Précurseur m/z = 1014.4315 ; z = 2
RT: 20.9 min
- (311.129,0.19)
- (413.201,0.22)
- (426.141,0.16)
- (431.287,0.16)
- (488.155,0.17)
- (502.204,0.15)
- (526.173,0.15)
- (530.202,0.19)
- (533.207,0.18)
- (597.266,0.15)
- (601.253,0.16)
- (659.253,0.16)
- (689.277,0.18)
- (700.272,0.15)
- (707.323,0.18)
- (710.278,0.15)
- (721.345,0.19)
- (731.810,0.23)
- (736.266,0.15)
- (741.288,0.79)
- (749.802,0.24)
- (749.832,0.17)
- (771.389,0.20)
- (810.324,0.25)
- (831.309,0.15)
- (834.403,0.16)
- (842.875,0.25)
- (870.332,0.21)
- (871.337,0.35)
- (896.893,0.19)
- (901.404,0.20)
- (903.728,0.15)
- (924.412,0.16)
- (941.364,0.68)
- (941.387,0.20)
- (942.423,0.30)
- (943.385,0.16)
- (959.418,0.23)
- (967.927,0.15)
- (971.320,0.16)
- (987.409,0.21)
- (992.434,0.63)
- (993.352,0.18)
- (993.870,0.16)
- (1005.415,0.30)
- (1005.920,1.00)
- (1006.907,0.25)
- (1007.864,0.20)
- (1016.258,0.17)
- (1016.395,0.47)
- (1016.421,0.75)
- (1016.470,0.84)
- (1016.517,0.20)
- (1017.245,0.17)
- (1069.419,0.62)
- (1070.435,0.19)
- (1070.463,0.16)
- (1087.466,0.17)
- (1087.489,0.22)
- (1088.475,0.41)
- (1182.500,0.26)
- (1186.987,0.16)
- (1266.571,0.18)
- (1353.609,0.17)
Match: EAEEAQSTLQAEC[+57.0215]DQYR
ID confidence: strong, 90%
Other possibilities: n/a
Theoretical neutral mass: 2026.8538 Da
Error: -2.6 ppm
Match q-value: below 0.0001
Neutral mass: 2026.848 Da
Order taken from the database: E1-A5, Q6-T8, C13-R17
Peak identities: 502.204 = a5; 530.202 = b5; 741.288 = y5; 749.832 = y12^2+; 870.332 = y6; 941.387 = y7; 959.418 = b9; 1005.415 = precursor-18^2+; 1005.920 = precursor-17^2+; 1069.419 = y8; 1070.463 = b10-17; 1087.489 = b10; 1182.500 = y9

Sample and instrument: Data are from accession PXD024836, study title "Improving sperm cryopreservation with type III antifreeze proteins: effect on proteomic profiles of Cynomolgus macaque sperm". Recorded for this sample: organism: Macaca fascicularis; material: sperm. Digest: trypsin. Note that the instrument was timsTOF Pro.